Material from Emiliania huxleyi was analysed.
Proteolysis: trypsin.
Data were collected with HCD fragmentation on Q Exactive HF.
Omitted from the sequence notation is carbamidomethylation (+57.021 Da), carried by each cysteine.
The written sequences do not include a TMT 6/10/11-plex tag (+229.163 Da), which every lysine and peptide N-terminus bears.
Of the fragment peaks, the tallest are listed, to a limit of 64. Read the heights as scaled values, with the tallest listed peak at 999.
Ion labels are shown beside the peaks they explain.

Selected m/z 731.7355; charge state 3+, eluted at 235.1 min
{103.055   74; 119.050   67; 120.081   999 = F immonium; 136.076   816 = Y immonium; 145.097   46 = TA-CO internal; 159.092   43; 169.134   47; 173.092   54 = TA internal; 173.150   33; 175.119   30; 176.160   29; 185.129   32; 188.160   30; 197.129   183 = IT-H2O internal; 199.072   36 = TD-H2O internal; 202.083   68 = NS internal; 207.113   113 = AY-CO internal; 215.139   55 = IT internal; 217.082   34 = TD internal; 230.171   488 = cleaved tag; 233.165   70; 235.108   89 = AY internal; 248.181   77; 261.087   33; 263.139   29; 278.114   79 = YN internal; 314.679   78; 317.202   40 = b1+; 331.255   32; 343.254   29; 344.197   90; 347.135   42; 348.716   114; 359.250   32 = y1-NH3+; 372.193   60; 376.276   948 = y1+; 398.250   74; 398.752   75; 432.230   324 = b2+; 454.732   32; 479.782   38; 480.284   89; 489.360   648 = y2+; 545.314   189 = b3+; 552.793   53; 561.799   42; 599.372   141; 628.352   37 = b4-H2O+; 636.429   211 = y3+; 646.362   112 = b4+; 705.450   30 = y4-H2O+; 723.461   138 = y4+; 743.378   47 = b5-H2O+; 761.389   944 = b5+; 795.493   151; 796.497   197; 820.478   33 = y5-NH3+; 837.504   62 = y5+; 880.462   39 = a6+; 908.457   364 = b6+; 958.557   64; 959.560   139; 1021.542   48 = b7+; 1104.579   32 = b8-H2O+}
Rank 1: SDITDFITAYNSFLK
How sure: confident, 99%
Competing matches: -
Modified residues: only the fixed ones | Formula: C96[13C]8H159N19[15N]2O30 | Monoisotopic mass: 2192.1771 Da | Explained intensity: 77% | Bond coverage: 12 of 14 | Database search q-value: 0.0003 | Protein: Protein translocase subunit SecA (secA, Q4G377) | Organism: Emiliania huxleyi